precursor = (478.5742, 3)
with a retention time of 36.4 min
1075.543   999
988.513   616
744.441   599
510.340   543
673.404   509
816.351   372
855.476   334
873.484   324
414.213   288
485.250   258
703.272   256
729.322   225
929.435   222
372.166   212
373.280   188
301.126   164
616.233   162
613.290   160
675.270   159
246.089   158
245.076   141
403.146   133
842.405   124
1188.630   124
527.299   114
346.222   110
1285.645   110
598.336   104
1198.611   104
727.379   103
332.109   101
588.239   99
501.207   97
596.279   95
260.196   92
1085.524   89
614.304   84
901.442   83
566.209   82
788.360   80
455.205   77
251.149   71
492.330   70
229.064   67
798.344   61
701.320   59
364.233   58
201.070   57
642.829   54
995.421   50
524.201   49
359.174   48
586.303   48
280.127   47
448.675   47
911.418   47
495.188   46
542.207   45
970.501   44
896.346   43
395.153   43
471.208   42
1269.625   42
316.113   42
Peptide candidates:
  MNLSDEAYHLIK - 0.99
Chemical formula: C63H100N16O20S
Theoretical neutral mass: 1432.7021 Da
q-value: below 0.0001
Taxon: Caulobacter vibrioides
Order not fixed by the main ion series: M1-N2, I11-K12
Peak labels:
1075.543   999 <y9+>
988.513   616 <y8+>
744.441   599 <y6+>
510.340   543 <y4+>
673.404   509 <y5+>
816.351   372 <?>
855.476   334 <y7-H2O+>
873.484   324 <y7+>
414.213   288 <int. YHL>
485.250   258 <int. AYHL>
703.272   256 <?>
729.322   225 <?>
929.435   222 <?>
372.166   212 <int. AYH>
373.280   188 <y3+>
301.126   164 <?>
616.233   162 <?>
613.290   160 <?>
675.270   159 <?>
246.089   158 <b2+>
245.076   141 <int. DE>
403.146   133 <int. SDEA>
842.405   124 <?>
1188.630   124 <y10+>
527.299   114 <int. YHLI>
346.222   110 <?>
1285.645   110 <y11-NH3+>
598.336   104 <?>
1198.611   104 <?>
727.379   103 <?>
332.109   101 <int. SDE>
588.239   99 <?>
501.207   97 <int. EAYH>
596.279   95 <?>
260.196   92 <y2+>
1085.524   89 <?>
614.304   84 <?>
901.442   83 <?>
566.209   82 <?>
788.360   80 <?>
455.205   77 <?>
251.149   71 <int. HL>
492.330   70 <y4-H2O+>
229.064   67 <b2-NH3+>
798.344   61 <?>
701.320   59 <?>
364.233   58 <int. HLI>
201.070   57 <?>
642.829   54 <y11-H2O++>
995.421   50 <?>
524.201   49 <?>
359.174   48 <b3+>
586.303   48 <y10-NH3++>
280.127   47 <?>
448.675   47 <?>
911.418   47 <?>
495.188   46 <?>
542.207   45 <?>
970.501   44 <y8-H2O+>
896.346   43 <?>
395.153   43 <?>
471.208   42 <?>
1269.625   42 <?>
316.113   42 <int. DEA>

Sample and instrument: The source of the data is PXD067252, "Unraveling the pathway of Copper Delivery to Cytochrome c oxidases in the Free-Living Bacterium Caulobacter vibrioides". In terms of species, the sample is from Caulobacter vibrioides NA1000. Sample details: strain: NA1000; material: whole cells. Proteolysis: trypsin. The instrument in this experiment was timsTOF Pro.